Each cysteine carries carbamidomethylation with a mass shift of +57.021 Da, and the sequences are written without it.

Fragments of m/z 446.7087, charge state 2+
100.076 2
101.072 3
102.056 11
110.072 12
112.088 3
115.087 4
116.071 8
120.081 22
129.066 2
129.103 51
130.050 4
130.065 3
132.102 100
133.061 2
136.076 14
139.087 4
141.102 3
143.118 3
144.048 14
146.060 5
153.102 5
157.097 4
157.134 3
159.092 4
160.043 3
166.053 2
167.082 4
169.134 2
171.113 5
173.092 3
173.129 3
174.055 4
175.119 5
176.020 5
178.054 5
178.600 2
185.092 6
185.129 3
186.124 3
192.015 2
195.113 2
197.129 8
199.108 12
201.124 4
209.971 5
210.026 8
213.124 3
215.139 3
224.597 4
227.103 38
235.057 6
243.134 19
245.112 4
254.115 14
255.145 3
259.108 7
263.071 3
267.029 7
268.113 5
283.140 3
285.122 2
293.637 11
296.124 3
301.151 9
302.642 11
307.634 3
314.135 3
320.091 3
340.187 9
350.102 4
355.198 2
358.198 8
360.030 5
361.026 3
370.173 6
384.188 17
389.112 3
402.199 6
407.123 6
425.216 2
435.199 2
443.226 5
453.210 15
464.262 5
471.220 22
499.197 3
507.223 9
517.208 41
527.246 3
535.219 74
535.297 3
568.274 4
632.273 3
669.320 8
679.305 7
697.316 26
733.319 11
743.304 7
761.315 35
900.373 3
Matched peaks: 132.102 is y1, 358.198 is y3, 186.124 is b2, 301.151 is b3, 224.597 is b4 2+, 535.219 is b5, 268.113 is b5 2+, 632.273 is b6, 761.315 is b7, 243.134 is y2-H2O, 340.187 is y3-H2O, 283.140 is b3-H2O, 384.188 is b4-CH4SO, 471.220 is b5-CH4SO, 517.208 is b5-H2O, 259.108 is b5-H2O 2+, 568.274 is b6-CH4SO, 307.634 is b6-H2O 2+, 697.316 is b7-CH4SO, 743.304 is b7-H2O, 507.223 is a5, 733.319 is a7, 296.124 is internal SPE-H2O, 314.135 is internal SPE, 320.091 is internal GDM(+15.99), 350.102 is internal DM(+15.99)S, 407.123 is internal GDM(+15.99)S, 102.056 is imm. E
Proposed sequence: KGDM(+15.99)SPEL, probability 0.99
Chemical formula: C36H61N9O15S
Calculated monoisotopic mass: 891.4008 Da
Precursor error: +2.3 ppm
Explained intensity: 50%
Backbone bonds with an ion: 6 of 7
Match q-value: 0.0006
Precursor neutral mass: 891.403 Da

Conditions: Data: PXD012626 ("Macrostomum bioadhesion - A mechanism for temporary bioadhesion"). The sample is from Macrostomum lignano. The sample: strain: DV1; material: tail tissue; extract: deglycosylated. The sample was digested using Lys-N. The measurements used Q Exactive as the mass spectrometer and HCD for fragmentation.